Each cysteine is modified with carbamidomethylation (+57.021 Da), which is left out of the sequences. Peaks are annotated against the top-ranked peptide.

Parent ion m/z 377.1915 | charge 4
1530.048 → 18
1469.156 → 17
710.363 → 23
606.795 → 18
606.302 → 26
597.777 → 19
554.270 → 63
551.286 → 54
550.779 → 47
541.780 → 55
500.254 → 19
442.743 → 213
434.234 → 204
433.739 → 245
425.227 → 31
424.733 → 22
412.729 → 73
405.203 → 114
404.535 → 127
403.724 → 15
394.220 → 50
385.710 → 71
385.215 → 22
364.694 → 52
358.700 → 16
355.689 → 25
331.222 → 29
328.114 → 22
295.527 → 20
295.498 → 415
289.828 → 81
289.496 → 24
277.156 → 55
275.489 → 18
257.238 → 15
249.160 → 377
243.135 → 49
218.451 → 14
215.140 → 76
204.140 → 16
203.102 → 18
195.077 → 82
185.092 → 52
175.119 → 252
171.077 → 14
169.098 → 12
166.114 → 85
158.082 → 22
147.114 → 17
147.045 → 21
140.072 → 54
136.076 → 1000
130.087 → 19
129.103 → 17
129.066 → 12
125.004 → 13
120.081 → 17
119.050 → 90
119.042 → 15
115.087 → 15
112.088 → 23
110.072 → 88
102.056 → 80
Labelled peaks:
y1	175.119
y2	331.222
y2^2	166.114
y5^2	358.700
y6^2	394.220
y7^2	442.743
y7^3	295.498
y8^2	500.254
y9^2	550.779
b2	277.156
y6-18^2	385.215
y6-17^2	385.710
y7-18^2	433.739
y7-17^2	434.234
y9-18^2	541.780
y10-18^2	606.302
y10-17^2	606.795
a2	249.160
int PA	169.098
int IE-28	215.140
int IE	243.135
int PANRD	554.270
imm(E)	102.056
imm(R-17)	112.088
imm(Y)	136.076
y9^2 13C	551.286
Best hit: YIETDPANRDRR, almost certain, 99%
Modifications: none
Formula: C62H100N22O22
Intensity explained: 73%
Bonds covered: 8 of 11
Observed mass: 1504.737 Da

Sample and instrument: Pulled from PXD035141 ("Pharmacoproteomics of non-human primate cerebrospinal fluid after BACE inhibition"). The sample under study is from Macaca mulatta. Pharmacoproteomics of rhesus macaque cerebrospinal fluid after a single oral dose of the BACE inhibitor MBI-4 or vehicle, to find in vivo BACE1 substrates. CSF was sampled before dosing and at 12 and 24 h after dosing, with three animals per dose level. The sample: material: cerebrospinal fluid. The sample was digested using trypsin. Spectra from Q Exactive, fragmentation method HCD.